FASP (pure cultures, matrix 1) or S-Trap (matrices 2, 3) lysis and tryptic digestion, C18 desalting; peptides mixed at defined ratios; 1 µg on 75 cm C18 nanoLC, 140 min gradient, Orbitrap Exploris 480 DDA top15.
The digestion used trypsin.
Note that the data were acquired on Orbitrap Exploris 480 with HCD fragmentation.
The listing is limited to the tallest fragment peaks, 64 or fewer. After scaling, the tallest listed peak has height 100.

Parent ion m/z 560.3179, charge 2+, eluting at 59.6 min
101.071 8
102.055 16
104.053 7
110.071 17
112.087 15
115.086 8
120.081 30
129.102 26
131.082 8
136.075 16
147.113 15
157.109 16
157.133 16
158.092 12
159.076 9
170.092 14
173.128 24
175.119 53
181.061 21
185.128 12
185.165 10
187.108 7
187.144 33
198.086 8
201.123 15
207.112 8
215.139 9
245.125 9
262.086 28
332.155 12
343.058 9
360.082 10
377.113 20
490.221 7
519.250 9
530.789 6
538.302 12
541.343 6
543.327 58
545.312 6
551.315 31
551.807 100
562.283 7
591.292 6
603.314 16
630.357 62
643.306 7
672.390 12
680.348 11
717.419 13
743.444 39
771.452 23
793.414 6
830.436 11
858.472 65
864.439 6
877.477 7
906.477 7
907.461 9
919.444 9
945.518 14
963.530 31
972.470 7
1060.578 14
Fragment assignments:
* 175.12 = y1
* 680.35 = y6
* 793.41 = y7
* 963.53 = y9
* 541.34 = b5
* 672.39 = b6
* 771.45 = b7
* 858.47 = b8
* 945.52 = b9
* 157.11 = y1-H2O
* 158.09 = y1-NH3
* 245.13 = y2-NH3
* 332.16 = y3-NH3
* 551.32 = precursor-H2O++
* 551.81 = precursor-NH3++
* 104.05 = imm(M)
* 112.09 = imm(R-NH3)
Putative IDs: {"RGLLTMVSSR": "99%"}
Formula: C46H86N16O14S
Precursor mass error: -1.6 ppm
Intensity explained: 37%
Backbone bonds with an ion: 8 of 9
Residues the ladder does not order: G2-L3
Probable co-eluting peptide: NM[+15.9949]DLSPTGIR, charge 2, m/z 560.28; its peaks: b2 262.09, b3 377.11, y5 543.33, y6 630.36, y7 743.44